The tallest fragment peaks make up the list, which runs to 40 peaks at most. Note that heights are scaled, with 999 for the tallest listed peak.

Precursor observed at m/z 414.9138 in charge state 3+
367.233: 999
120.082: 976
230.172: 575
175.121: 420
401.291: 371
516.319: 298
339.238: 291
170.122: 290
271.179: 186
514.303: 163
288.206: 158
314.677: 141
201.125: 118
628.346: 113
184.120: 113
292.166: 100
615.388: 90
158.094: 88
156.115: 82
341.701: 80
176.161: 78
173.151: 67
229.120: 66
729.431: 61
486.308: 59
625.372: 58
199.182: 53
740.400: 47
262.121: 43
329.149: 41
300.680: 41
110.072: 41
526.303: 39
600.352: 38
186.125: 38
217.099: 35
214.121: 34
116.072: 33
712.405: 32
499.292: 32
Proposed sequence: [TMT6plex]-HFNVDILR [0.99]
Mods: a TMT 6/10/11-plex tag on the N-terminus
Calculated mass: 1241.7083 Da
Precursor mass error: +9.0 ppm
Cleavages seen: 7 of 7
Protein match: PHP domain protein (Dhaf_3099, B8G061)
Position in protein: 61-68
Organism: Desulfitobacterium hafniense
Measured neutral mass: 1241.720 Da
Order not fixed by the main ion series: none
Peaks accounted for: 175.121: y1; 288.206: y2; 401.291: y3; 516.319: y4; 615.388: y5; 729.431: y6; 367.233: b1; 184.120: b1++; 514.303: b2; 628.346: b3; 314.677: b3++; 158.094: y1-NH3; 271.179: y2-NH3; 499.292: y4-NH3; 712.405: y6-NH3; 339.238: a1; 486.308: a2; 600.352: a3; 186.125: internal NV-CO; 201.125: internal DI-CO; 214.121: internal NV; 229.120: internal DI; 262.121: internal FN; 329.149: internal NVD; 110.072: imm(H); 120.082: imm(F); 230.172: tag ion

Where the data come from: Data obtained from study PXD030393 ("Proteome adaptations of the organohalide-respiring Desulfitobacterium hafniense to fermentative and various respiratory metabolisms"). Taxonomy: Desulfitobacterium hafniense DCB-2. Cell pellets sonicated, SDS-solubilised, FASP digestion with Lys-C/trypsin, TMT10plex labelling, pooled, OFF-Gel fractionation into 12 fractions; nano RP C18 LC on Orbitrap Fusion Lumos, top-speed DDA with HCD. Recorded for this sample: strain: DCB-2; material: cells; extract: OFF-Gel peptide fraction; fraction: 09. The digestion used trypsin. Precursors were fragmented using HCD; instrument: Orbitrap Fusion Lumos.